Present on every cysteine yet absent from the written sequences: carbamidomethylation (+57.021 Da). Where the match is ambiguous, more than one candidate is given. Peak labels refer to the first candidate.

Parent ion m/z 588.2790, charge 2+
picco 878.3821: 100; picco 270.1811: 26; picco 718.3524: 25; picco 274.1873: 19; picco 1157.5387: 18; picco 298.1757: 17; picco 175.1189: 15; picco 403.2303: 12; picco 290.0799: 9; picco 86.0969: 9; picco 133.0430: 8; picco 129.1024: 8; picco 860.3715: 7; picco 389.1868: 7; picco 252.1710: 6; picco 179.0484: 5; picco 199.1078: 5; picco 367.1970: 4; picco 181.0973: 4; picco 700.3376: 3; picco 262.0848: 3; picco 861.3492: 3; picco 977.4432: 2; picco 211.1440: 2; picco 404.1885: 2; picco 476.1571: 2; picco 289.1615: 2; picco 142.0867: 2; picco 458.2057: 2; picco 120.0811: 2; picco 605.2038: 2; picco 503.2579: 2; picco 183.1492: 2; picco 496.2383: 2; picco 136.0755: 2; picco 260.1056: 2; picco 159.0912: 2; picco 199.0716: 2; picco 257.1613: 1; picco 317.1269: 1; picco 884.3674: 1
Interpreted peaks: 175.1189 is y1 +R, 274.1873 is y2 +V, 403.2303 is y3 +E, 718.3524 is y5 +EW, 878.3821 is y6 +C, 977.4432 is y7 +V, 142.0867 is b1 +[Formyl]-L, 199.1078 is b2 +G, 298.1757 is b3 +V, 458.2057 is b4 +C, 257.1613 is y2-NH3, 700.3376 is y5-H2O, 860.3715 is y6-H2O, 861.3492 is y6-NH3, 181.0973 is b2-H2O, 884.3674 is b7-H2O, 270.1811 is a3, 260.1056 is VC internal, 262.0848 is CE-CO internal, 290.0799 is CE internal, 317.1269 is GVC internal, 476.1571 is CEW internal, 605.2038 is CEWE internal, 86.0969 is immonium L/I, 133.0430 is immonium C(cam), 159.0912 is immonium W
Proposed peptides:
  [Formyl]-LGVCEWEVR (90%)
Molecular formula: C51H78N14O16S
Theoretical neutral mass: 1174.5441 Da
Mass error: -0.5 ppm
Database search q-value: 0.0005
Stretches of unproven order: E5-W6

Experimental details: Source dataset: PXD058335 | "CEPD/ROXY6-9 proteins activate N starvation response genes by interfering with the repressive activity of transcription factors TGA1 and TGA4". The material is from Arabidopsis thaliana. Conditions of this sample: strain: Col-0; material: root; treatment: biotin 150 µM, 1 h; extract: streptavidin pull-down of biotinylated proteins. The proteins underwent trypsin digestion. What were the spectra measured on? Q Exactive HF. Fragment peaks have been charge-reduced to 1+ wherever their charge could be determined.